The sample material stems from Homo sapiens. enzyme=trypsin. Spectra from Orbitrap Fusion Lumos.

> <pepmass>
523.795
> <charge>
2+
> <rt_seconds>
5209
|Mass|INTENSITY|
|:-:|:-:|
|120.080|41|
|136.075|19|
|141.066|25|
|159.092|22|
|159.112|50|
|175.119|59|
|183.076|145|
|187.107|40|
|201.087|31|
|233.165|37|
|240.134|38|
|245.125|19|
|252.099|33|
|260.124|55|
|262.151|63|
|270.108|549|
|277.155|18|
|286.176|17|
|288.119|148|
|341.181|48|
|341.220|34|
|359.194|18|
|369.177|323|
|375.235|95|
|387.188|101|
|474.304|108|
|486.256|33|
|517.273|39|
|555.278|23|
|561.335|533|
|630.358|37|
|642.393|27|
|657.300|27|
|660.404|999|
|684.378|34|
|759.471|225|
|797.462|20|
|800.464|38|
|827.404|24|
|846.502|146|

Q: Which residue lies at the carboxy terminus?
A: Arginine, i.e. R.

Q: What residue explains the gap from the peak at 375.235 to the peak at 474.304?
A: Gap 99.069: valine (V), residue mass 99.068.

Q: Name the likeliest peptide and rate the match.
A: [Acetyl]-SASVVSVISR
Probability correct: 0.99

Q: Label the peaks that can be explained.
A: 159.112 [int(SV-28)] | 175.119 [y1] | 183.076 [b2-18] | 187.107 [int(SV)] | 201.087 [b2] | 245.125 [y2-17] | 260.124 [a3] | 262.151 [y2] | 270.108 [b3-18] | 286.176 [int(SVV)] | 288.119 [b3] | 359.194 [a4] | 369.177 [b4-18] | 375.235 [y3] | 387.188 [b4] | 474.304 [y4] | 486.256 [b5] | 555.278 [b6-18] | 561.335 [y5] | 642.393 [y6-18] | 660.404 [y6] | 759.471 [y7] | 846.502 [y8]

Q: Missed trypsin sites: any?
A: It has none.

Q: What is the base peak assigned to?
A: The m/z 660.404 peak is y6, meaning the last 6 residues (VSVISR), charge 1+.